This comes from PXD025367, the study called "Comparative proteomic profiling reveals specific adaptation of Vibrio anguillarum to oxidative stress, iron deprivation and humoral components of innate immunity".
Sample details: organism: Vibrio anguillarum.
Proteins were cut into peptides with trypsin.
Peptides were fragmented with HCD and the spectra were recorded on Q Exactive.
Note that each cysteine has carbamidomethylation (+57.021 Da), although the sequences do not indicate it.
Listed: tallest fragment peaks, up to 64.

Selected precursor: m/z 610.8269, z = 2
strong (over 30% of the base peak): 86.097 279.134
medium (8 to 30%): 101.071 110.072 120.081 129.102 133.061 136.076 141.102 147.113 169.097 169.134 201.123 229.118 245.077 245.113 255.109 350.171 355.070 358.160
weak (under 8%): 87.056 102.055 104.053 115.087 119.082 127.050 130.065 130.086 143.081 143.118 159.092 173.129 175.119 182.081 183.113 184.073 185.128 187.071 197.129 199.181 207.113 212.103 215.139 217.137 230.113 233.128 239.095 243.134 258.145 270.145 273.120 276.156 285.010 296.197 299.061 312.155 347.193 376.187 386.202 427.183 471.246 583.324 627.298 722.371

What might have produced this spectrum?
IDELSSLIAPY
Confidence in the match: 0.99
Other possibilities: none

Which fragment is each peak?
86.10  imm L/I
102.06  imm E
136.08  imm Y
141.10  int(AP-CO)
169.10  int(AP)
182.08  y1
185.13  int(IA)
201.12  a2
215.14  int(EL-CO)
229.12  b2
243.13  int(EL)
245.08  int(DE)
279.13  y2
350.17  y3
358.16  b3
471.25  b4
627.30  b6-H2O

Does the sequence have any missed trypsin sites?
Missed cleavages: none.

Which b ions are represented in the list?
b2, b3 and b4.

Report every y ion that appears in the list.
y1, y2 and y3.

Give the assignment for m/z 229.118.
m/z: 229.118 | Ion: b2 | Description: the first 2 residues (ID), charge 1+